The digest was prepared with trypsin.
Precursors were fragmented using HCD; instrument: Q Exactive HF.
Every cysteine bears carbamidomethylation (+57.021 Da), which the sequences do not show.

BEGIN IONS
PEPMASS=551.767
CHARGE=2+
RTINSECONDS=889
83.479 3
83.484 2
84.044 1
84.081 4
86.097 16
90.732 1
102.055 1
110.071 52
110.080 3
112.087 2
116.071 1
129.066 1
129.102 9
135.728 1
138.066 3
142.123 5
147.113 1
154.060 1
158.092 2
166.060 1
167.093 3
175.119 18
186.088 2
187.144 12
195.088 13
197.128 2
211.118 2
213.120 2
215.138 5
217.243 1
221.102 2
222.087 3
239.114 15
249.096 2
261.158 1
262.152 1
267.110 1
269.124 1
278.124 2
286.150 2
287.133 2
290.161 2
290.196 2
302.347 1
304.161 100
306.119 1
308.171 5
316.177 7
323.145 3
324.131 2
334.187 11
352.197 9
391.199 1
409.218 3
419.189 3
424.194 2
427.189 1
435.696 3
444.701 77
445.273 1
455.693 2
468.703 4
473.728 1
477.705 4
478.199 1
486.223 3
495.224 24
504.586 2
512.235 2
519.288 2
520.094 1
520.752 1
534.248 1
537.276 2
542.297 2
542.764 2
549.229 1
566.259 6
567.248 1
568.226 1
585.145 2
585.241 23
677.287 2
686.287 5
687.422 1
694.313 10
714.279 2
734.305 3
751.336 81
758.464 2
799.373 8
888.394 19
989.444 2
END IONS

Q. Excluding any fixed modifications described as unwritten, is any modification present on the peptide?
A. Negative.

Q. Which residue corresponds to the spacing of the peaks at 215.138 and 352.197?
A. Delta = 137.059; match: histidine (H) (residue mass 137.059).

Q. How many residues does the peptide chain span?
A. Length: 9 residues.

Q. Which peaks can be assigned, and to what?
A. 175.12 -> y1 +R; 304.16 -> y2 +E; 419.19 -> y3 +D; 566.26 -> y4 +F; 694.31 -> y5 +Q; 751.34 -> y6 +G; 888.39 -> y7 +H; 444.70 -> y7^2; 989.44 -> y8 +T; 495.22 -> y8^2; 215.14 -> b2 +IT; 352.20 -> b3 +H; 409.22 -> b4 +G; 537.28 -> b5 +Q; 799.37 -> b7 +FD; 158.09 -> y1-NH3; 286.15 -> y2-H2O; 287.13 -> y2-NH3; 549.23 -> y4-NH3; 677.29 -> y5-NH3; 734.31 -> y6-NH3; 435.70 -> y7-H2O^2; 486.22 -> y8-H2O^2; 197.13 -> b2-H2O; 334.19 -> b3-H2O; 187.14 -> a2; 542.76 -> prec-H2O^2; 167.09 -> int HG-CO; 186.09 -> int GQ; 195.09 -> int HG; 211.12 -> int TH-CO; 221.10 -> int TH-H2O; 239.11 -> int TH; 323.15 -> int HGQ; 424.19 -> int THGQ; 84.04 -> imm(E-H2O); 86.10 -> imm(L/I); 102.06 -> imm(E); 110.07 -> imm(H); 112.09 -> imm(R-NH3)

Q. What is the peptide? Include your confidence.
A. ITHGQFDER, 0.99

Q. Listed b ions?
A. b2, b3, b4, b5 and b7.

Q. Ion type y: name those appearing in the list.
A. y1, y2, y3, y4, y5, y6, y7 and y8.

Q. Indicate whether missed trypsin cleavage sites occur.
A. The peptide contains none.